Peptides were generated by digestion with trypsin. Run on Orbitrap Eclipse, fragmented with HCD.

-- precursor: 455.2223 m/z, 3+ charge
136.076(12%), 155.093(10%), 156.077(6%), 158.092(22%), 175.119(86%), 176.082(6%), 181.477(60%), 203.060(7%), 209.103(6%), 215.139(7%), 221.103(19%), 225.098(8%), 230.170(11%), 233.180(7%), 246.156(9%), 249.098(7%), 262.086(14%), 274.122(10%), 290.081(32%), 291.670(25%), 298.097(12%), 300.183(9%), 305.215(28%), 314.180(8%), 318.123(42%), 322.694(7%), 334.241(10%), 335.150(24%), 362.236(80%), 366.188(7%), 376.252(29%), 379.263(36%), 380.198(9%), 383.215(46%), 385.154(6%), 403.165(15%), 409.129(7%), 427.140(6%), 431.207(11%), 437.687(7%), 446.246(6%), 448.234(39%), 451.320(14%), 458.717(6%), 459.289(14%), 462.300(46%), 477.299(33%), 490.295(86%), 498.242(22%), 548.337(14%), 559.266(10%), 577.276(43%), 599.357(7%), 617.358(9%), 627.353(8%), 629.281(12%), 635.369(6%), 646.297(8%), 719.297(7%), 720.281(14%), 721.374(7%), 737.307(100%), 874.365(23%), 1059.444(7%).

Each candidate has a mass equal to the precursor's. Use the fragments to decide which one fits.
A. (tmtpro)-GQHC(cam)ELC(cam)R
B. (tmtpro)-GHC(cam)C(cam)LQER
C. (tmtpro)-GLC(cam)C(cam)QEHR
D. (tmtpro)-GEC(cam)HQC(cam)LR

It's A: (tmtpro)-GQHC(cam)ELC(cam)R.

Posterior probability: 0.99
Ion assignments:
m/z 175.12: y1
m/z 335.15: y2
m/z 448.23: y3
m/z 577.28: y4
m/z 737.31: y5
m/z 874.37: y6
m/z 437.69: y6(2+)
m/z 362.24: b1
m/z 490.30: b2
m/z 627.35: b3
m/z 314.18: b3(2+)
m/z 458.72: b5(2+)
m/z 158.09: y1-NH3
m/z 318.12: y2-NH3
m/z 431.21: y3-NH3
m/z 559.27: y4-H2O
m/z 719.30: y5-H2O
m/z 720.28: y5-NH3
m/z 334.24: a1
m/z 462.30: a2
m/z 599.36: a3
m/z 262.09: C(cam)E-CO internal
m/z 274.12: LC(cam) internal
m/z 290.08: C(cam)E internal
m/z 298.10: HC(cam) internal
m/z 385.15: C(cam)EL-H2O internal
m/z 403.17: C(cam)EL internal
m/z 409.13: HC(cam)E-H2O internal
m/z 427.14: HC(cam)E internal
m/z 305.22: cleaved tag